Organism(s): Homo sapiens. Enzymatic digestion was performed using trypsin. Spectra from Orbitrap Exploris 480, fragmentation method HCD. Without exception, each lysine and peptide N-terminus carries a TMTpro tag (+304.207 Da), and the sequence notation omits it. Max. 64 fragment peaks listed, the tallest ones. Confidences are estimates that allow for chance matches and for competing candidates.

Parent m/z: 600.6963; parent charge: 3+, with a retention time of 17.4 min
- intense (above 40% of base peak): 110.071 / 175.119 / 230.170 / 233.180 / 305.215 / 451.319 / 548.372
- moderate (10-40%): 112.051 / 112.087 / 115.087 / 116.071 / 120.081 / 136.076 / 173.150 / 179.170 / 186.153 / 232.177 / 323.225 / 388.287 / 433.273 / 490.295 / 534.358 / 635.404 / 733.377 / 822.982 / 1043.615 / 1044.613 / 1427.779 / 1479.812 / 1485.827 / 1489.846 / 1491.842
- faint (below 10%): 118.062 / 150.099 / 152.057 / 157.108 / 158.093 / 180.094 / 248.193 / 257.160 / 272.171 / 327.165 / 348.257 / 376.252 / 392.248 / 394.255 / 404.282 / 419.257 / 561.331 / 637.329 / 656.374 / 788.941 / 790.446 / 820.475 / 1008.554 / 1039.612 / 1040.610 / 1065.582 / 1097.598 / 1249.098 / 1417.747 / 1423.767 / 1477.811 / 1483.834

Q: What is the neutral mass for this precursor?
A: In daltons, 1799.067, from (m/z − 1.00728) × 3.

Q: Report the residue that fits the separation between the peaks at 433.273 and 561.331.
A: Taking the difference yields 128.058, in agreement with glutamine (Q), residue mass 128.059.

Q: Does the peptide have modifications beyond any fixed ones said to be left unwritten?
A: No modification to report.

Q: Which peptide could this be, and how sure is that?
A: QQGDKSPK
Conf.: secure

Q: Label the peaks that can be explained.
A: 451.319: y1 | 548.372: y2 | 635.404: y3 | 534.358: y4(2+) | 433.273: b1 | 561.331: b2 | 733.377: b4 | 305.215: whole tag

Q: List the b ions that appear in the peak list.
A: b1, b2 and b4.

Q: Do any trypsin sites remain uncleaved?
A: 1, on the C-terminal side of K5.